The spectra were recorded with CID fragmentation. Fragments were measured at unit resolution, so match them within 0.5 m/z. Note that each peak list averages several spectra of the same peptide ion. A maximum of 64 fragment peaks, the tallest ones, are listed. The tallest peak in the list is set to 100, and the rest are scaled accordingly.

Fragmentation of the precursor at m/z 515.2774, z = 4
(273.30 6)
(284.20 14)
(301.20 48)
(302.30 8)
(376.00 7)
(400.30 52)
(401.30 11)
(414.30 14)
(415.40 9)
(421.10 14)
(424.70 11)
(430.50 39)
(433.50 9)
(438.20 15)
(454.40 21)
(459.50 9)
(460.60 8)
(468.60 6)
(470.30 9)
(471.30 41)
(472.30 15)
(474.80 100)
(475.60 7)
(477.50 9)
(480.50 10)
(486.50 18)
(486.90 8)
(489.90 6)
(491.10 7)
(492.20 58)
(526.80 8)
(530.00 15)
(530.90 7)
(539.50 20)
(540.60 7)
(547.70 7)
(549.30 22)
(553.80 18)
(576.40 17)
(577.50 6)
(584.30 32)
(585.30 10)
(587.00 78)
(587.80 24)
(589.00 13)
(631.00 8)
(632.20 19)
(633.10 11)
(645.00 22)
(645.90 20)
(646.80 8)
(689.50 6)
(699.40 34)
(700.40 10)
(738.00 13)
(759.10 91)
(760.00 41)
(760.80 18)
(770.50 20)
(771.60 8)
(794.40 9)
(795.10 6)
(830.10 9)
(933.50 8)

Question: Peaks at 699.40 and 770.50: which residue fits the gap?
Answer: Gap of 71.10 observed, consistent with residue mass 71.04 for alanine (A).

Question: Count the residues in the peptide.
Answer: Residue count: 18.

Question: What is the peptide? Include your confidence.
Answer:
#1 YHIKPENVVAHADIAPQR, high, 99%

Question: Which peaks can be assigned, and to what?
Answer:
ion	m/z
y3	400.30
y4	471.30
y5	584.30
y6	699.40
y7	770.50
y9++	489.90
y10++	539.50
y14++	759.10
y16+++	587.00
b2	301.20
b3	414.30
b10++	576.40
b11++	645.00
b11+++	430.50
b13++	738.00
b14++	794.40
b15++	830.10
b17-H2O++	933.50
a2	273.30
y3 isotope	401.30
y4 isotope	472.30
y5 isotope	585.30
y6 isotope	700.40
y7 isotope	771.60